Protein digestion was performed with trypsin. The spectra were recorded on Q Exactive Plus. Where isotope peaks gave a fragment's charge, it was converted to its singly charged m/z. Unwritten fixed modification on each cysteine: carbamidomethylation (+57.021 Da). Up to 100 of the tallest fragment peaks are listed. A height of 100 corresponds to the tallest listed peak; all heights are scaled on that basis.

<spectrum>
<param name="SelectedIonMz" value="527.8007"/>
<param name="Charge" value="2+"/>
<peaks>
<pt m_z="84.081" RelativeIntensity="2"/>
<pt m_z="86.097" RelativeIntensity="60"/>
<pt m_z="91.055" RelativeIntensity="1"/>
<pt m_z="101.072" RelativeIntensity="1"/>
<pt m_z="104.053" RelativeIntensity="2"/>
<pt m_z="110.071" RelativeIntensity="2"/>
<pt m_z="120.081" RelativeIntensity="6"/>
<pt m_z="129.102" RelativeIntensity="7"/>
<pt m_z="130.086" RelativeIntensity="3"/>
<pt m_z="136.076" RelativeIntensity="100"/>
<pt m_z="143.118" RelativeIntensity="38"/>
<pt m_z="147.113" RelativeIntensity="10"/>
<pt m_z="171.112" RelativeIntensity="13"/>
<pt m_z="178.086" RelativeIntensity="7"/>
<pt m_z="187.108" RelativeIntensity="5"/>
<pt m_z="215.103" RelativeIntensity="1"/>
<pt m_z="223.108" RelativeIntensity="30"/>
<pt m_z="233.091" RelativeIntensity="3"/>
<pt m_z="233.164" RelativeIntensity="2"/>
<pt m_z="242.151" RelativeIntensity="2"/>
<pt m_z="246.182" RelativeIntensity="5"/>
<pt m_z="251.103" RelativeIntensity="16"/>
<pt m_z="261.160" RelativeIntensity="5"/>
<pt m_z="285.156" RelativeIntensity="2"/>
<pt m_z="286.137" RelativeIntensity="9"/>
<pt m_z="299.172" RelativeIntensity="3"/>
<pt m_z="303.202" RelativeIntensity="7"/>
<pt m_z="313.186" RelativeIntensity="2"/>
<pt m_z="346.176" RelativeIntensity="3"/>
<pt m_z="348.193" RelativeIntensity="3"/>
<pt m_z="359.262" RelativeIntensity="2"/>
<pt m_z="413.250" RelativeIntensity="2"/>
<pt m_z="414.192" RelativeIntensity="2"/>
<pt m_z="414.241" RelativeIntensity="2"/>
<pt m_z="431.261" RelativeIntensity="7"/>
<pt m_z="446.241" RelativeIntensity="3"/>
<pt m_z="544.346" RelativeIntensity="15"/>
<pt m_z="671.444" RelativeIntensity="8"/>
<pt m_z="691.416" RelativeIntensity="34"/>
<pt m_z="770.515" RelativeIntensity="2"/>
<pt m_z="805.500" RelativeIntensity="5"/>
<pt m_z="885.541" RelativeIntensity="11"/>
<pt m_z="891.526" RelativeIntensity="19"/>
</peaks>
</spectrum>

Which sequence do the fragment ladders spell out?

The precursor at m/z 527.8007 with charge 2+ has a neutral mass of 1053.587 Da.

y ladder from the C-terminus, baseline water + proton = 19.018:
y1 147.113: +128.095 = K
y2 246.182: +99.069 = V
y3 303.202: +57.020 = G
y4 431.261: +128.059 = Q
y5 544.346: +113.085 = L/I
y6 691.416: +147.070 = F
y8 891.526: +200.110 = a gap (could be L/I + S, or T + V, in either order)
From the final y ion to the whole peptide (MH+): 163.07 = Y

From these steps alone: Y{200.110}FLQGVK. I and L are not distinguished.

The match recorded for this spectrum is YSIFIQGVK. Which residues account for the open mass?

SI weighs 200.116, for the gap of 200.110.
Peptide mass: 1053.586 Da (calculated).

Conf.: secure, 99%
Ions assigned: 84.081 imm. K-17, 86.097 imm. L/I, 101.072 imm. Q, 120.081 imm. F, 129.102 y1-18, 130.086 y1-17, 136.076 imm. Y, 147.113 y1, 223.108 a2, 233.091 b2-18, 233.164 int(IF-28), 242.151 int(IQ), 246.182 y2, 251.103 b2, 261.160 int(IF), 285.156 int(QGV), 299.172 int(IQG), 303.202 y3, 346.176 b3-18, 348.193 int(SIF), 413.250 y4-18, 431.261 y4, 446.241 int(FIQG), 544.346 y5, 691.416 y6, 891.526 y8